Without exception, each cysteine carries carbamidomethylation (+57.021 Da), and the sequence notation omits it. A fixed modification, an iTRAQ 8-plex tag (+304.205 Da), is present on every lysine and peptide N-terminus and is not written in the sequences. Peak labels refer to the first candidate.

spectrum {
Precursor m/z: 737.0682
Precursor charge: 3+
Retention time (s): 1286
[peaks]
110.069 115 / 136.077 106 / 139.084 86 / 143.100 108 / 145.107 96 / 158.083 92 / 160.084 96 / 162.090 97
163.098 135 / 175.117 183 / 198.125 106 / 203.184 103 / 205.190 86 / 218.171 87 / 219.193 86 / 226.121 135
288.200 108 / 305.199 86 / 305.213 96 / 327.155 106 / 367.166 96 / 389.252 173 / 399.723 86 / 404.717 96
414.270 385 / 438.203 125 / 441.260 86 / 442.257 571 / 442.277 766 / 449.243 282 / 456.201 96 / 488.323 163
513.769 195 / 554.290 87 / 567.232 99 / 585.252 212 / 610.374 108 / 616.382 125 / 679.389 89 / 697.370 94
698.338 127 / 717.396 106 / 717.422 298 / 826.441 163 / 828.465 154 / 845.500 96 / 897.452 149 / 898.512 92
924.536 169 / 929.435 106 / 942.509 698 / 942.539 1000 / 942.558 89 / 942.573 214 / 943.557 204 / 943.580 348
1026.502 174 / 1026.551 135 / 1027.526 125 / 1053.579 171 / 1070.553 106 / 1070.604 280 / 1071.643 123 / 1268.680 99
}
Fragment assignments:
y1 +R	175.117
y2 +L	288.200
y3 +T	389.252
y4 +V	488.323
y5 +Q	616.382
y6 +T	717.422
y7 +Q	845.500
y8 +P	942.539
y9 +Q	1070.604
b1 +H	442.277
b3 +PA	610.374
b5 +SE	826.441
b6^2 +A	449.243
b7 +E	1026.502
b7^2	513.769
y7-NH3	828.465
y8-H2O	924.536
y9-NH3	1053.579
b4-H2O	679.389
b5-H2O^2	404.717
a1	414.270
internal-QP-CO	198.125
internal-QP	226.121
internal-PASEAE	585.252
imm. H	110.069
cleaved tag	305.213
Ranked matches:
1) HPASEAEIQPQTQVTLR, probability 99%
PTMs: only the fixed ones
Chemical formula: C88[13C]7H157N28[15N]O31
Calculated mass: 2208.1805 Da
Bonds covered: 14 of 16
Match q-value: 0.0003
Protein: Protein tyrosine kinase 7 (inactive) (PTK7, A0ABI8AJ83)
Protein's organism: Felis catus
Measured neutral mass: 2208.183 Da

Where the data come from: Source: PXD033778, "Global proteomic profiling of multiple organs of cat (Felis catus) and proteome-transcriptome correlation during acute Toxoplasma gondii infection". This one is from Felis catus. Recorded for this sample: time: 7 days post-infection. Protease used: trypsin. MS/MS acquired on TripleTOF 5600.